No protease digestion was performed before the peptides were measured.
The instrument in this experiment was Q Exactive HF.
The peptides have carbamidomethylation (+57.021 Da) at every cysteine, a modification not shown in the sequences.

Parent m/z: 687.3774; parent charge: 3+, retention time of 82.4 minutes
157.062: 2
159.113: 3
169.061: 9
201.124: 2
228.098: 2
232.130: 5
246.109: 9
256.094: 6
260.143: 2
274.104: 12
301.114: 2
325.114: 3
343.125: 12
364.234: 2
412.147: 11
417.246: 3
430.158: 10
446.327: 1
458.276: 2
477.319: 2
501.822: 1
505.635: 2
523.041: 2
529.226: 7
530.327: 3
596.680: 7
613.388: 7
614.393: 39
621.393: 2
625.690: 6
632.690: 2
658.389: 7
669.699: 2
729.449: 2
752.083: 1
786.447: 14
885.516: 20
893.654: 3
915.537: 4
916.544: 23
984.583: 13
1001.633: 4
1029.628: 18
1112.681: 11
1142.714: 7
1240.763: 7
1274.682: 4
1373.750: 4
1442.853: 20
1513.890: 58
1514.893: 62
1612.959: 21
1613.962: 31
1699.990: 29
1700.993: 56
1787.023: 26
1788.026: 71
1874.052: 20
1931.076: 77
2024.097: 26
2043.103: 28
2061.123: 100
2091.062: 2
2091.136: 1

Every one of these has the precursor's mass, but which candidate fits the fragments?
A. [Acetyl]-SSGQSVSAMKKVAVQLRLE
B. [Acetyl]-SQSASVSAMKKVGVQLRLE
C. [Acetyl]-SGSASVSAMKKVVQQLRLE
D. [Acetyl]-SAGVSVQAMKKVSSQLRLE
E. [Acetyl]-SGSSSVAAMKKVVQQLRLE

E ([Acetyl]-SGSSSVAAMKKVVQQLRLE). Match counts for b and y ions: 6 for A, 4 for B, 14 for C, 4 for D and 16 for E.

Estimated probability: 0.99
Fragment matches: y3 at 417.25, y4 at 530.33, y5 at 658.39, y6 at 786.45, y7 at 885.52, y8 at 984.58, y9 at 1112.68, y12 at 1442.85, y13 at 1513.89, y14 at 1612.96, y15 at 1699.99, y16 at 1787.02, y17 at 1874.05, y18 at 1931.08, b3 at 274.10, b13 at 1274.68, b2-H2O at 169.06, b3-H2O at 256.09, b4-H2O at 343.13, b5-H2O at 430.16, b6-H2O at 529.23, a3 at 246.11, internal-MK at 260.14, y13 isotope at 1514.89, y14 isotope at 1613.96, y15 isotope at 1700.99